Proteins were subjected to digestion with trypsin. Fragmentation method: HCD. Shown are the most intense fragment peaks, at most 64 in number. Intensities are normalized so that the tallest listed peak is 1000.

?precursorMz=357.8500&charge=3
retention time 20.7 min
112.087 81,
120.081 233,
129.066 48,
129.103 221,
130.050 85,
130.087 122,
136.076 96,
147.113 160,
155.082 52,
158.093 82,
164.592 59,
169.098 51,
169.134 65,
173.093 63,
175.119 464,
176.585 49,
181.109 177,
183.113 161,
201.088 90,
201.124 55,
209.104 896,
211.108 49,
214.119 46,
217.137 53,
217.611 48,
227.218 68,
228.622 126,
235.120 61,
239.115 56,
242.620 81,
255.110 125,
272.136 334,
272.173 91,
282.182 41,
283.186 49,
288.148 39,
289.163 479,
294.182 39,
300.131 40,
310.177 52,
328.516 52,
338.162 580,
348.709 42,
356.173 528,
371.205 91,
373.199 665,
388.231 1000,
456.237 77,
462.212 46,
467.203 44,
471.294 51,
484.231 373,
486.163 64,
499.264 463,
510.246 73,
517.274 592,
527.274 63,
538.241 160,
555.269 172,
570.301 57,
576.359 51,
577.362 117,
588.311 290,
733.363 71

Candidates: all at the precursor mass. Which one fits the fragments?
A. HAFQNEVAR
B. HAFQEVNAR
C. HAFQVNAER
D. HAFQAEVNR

D, that is, HAFQAEVNR. Ion types: b and y; matched: 6 for A, 6 for B, 6 for C and 10 for D.

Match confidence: 0.99
Peak annotations: [(112.087, "Imm-R-NH3"), (120.081, "Imm-F"), (158.093, "y1-NH3"), (173.093, "internal-AE-CO"), (175.119, "y1"), (181.109, "a2"), (201.088, "internal-AE"), (209.104, "b2"), (214.119, "internal-VN"), (242.620, "b4++"), (272.136, "y2-NH3"), (289.163, "y2"), (338.162, "b3-H2O"), (356.173, "b3"), (371.205, "y3-NH3"), (388.231, "y3"), (456.237, "a4"), (467.203, "b4-NH3"), (484.231, "b4"), (499.264, "y4-H2O"), (517.274, "y4"), (527.274, "a5"), (538.241, "b5-NH3"), (555.269, "b5"), (570.301, "y5-H2O"), (588.311, "y5")]